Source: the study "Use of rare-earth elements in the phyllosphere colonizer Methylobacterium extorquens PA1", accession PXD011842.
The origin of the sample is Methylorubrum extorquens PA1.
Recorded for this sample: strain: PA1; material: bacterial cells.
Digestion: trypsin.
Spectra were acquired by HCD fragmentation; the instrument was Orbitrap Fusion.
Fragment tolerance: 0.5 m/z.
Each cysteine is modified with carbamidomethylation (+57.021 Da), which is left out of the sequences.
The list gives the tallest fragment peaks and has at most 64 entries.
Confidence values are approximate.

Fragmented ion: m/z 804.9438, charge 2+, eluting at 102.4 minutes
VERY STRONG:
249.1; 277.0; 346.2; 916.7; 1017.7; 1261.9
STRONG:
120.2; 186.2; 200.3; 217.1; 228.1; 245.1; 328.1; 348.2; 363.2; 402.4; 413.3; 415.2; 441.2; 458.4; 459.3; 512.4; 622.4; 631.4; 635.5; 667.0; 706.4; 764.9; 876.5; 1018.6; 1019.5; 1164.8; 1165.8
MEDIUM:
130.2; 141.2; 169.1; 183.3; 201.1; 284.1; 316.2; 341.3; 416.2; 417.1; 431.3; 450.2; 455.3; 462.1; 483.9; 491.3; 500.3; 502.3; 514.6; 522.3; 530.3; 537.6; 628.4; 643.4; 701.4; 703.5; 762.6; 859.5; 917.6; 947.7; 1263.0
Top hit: FEAPFTLPALALYR
Probability: 0.99
Error: +1.2 ppm; Matched intensity: 35%; Cleavages seen: 9 of 13; Organism: Methylorubrum extorquens
Fragment ions: 522.3 -> y4, 635.5 -> y5, 706.4 -> y6, 402.4 -> y7++, 916.7 -> y8, 1017.7 -> y9, 1164.8 -> y10, 1261.9 -> y11, 631.4 -> y11++, 667.0 -> y12++, 348.2 -> b3, 249.1 -> a2, 917.6 -> y8 iso1, 1018.6 -> y9 iso1, 1165.8 -> y10 iso1, 1263.0 -> y11 iso1